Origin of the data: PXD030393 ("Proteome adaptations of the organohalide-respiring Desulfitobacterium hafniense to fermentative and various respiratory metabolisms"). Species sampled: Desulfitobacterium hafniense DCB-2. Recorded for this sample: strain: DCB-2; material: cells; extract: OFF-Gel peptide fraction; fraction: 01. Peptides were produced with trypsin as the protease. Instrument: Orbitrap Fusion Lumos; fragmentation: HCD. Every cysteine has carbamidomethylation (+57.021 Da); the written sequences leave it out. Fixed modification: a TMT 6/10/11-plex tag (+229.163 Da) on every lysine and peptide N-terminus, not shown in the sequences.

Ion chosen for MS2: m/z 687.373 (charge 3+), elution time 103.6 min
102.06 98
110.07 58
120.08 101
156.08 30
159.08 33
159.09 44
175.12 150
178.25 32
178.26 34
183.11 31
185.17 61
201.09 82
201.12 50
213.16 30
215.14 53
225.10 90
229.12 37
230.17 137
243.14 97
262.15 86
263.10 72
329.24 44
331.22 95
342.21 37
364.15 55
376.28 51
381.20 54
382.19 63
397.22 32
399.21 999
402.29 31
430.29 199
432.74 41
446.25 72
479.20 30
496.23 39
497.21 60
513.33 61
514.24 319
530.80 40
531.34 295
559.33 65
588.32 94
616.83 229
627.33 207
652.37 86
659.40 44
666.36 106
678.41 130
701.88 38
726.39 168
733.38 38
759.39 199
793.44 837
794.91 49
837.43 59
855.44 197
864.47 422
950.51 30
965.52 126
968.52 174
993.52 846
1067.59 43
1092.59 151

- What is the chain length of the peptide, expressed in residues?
  Number of residues: 16.

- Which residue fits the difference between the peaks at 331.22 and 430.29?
  Gap: 99.07 | Match: valine (V) | Residue mass: 99.07

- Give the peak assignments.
  175.12,y1
262.15,y2
399.21,y3
514.24,y4
627.33,y5
726.39,y6
855.44,y7
968.52,y8
1067.59,y9
331.22,b1
430.29,b2
531.34,b3
678.41,b4
793.44,b5
864.47,b6
993.52,b7
1092.59,b8
381.20,y3-H2O
382.19,y3-NH3
496.23,y4-H2O
497.21,y4-NH3
837.43,y7-H2O
950.51,y8-H2O
513.33,b3-H2O
402.29,a2
965.52,a7
183.11,internal VT-H2O
185.17,internal VL-CO
201.09,internal AE
201.12,internal VT
213.16,internal VL
215.14,internal LE-CO
225.10,internal HS
229.12,internal EV
243.14,internal LE
263.10,internal FD
342.21,internal EVL
364.15,internal TFD
102.06,immonium E
110.07,immonium H
120.08,immonium F
230.17,whole tag

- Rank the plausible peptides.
  - TVTFDAEVLEVIN[+0.9840]HSR, probability 99%

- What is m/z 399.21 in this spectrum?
  The ion y3 gives the peak at m/z 399.21; it corresponds to the last 3 residues (HSR), charge 1+.

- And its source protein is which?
  Trigger factor domain protein (Dhaf_0732, B8FW10), residues 118 to 133.

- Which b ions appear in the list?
  b1, b2, b3, b4, b5, b6, b7 and b8.

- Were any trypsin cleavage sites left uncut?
  No.